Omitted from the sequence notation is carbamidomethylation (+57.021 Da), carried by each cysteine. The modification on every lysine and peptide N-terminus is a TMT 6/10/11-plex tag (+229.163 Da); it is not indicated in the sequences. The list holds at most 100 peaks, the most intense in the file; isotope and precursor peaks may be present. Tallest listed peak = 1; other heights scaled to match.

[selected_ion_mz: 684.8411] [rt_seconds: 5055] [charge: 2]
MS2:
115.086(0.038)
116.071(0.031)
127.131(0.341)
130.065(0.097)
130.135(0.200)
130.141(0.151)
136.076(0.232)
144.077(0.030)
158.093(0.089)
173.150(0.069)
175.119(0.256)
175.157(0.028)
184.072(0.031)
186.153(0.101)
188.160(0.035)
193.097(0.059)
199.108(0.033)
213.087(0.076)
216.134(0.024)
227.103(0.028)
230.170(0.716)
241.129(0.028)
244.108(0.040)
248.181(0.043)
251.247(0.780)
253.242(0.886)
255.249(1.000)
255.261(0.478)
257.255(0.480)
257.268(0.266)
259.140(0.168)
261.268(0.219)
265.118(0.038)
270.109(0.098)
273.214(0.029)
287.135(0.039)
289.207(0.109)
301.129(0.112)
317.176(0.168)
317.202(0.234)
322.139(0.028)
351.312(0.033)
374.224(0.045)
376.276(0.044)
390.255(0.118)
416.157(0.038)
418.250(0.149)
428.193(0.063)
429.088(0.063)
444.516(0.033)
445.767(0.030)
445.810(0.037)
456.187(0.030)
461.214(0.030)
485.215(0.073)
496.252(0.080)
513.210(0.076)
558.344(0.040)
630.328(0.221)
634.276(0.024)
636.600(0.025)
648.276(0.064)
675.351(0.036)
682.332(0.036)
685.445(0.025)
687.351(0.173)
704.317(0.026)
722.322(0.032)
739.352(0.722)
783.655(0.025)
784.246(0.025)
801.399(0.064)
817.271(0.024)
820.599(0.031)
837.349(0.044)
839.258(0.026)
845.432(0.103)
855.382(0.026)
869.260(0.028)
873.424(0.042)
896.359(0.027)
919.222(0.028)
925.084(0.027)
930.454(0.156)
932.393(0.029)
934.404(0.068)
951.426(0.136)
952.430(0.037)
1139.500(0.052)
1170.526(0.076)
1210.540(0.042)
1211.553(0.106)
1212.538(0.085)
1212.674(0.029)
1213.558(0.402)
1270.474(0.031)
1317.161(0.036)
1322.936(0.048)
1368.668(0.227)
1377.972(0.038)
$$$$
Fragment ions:
mz,ion
175.119,y1+
496.252,y4+
682.332,y5+
739.352,y6+
951.426,y8+
317.202,b1+
418.250,b2+
630.328,b4+
687.351,b5+
873.424,b6+
930.454,b7+
158.093,y1-NH3+
259.140,y2-NH3+
722.322,y6-NH3+
837.349,y7-NH3+
934.404,y8-NH3+
289.207,a1+
390.255,a2+
845.432,a6+
1368.668,prec+
270.109,internal PDG
301.129,internal GWG
322.139,internal GYT
416.157,internal DGWG
456.187,internal PDGW
513.210,internal PDGWG
136.076,immonium Y
230.170,tag ion
127.131,tag reporter
130.135,tag reporter
130.141,tag reporter
952.430,y8+ isotope
Top candidate: STPDGWGYTR (prob. 0.99)
Formula: C58[13C]4H90N15[15N]O19
Calculated monoisotopic mass: 1367.6673 Da
Mass error: +0.3 ppm
Share of listed intensity explained: 42%
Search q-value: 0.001
Precursor neutral mass: 1367.668 Da

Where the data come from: Derived from Cyprinodon variegatus. The protease here was trypsin. Instrument | LTQ Orbitrap Elite.